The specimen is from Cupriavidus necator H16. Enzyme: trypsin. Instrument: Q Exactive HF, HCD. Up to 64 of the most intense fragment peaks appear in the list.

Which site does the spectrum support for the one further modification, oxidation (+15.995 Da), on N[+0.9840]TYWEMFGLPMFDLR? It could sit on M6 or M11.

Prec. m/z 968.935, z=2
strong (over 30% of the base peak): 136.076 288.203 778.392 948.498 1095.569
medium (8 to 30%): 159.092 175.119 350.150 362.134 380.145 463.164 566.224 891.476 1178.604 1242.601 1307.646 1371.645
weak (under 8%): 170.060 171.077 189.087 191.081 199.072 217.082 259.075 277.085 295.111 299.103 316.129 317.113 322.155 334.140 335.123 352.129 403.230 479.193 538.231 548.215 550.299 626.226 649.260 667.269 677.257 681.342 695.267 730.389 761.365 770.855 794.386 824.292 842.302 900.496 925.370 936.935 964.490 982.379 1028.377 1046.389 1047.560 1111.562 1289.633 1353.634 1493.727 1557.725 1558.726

y6 at 778.392, y8 at 948.498 and y9 at 1095.569 can be matched with the modification on M6, but not with it on M11. Site: M6. Peptide: N[+0.9840]TYWEM[+15.9949]FGLPMFDLR.

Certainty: 99%
What each peak is: 136.076: imm(Y); 159.092: imm(W); 175.119: y1; 189.087: a2; 199.072: b2-H2O; 217.082: b2; 259.075: internal-EM[+15.9949]-H2O; 277.085: internal-EM[+15.9949]; 288.203: y2; 295.111: internal-M[+15.9949]F; 316.129: internal-WE; 322.155: internal-YW-CO; 350.150: internal-YW; 362.134: b3-H2O; 380.145: b3; 403.230: y3; 463.164: internal-WEM[+15.9949]; 479.193: internal-YWE; 538.231: a4; 548.215: b4-H2O; 550.299: y4; 566.224: b4; 626.226: internal-YWEM[+15.9949]; 667.269: a5; 677.257: b5-H2O; 681.342: y5; 695.267: b5; 761.365: y6-NH3; 770.855: y12-NH3²⁺; 778.392: y6; 824.292: b6-H2O; 842.302: b6; 891.476: y7; 925.370: b7-CH4SO; 936.935: p-CH4SO²⁺; 948.498: y8; 1028.377: b8-H2O; 1046.389: b8; 1095.569: y9; 1178.604: y10-CH4SO; 1242.601: y10; 1307.646: y11-CH4SO; 1353.634: y11-H2O; 1371.645: y11; 1493.727: y12-CH4SO; 1557.725: y12; 1558.726: y12 iso1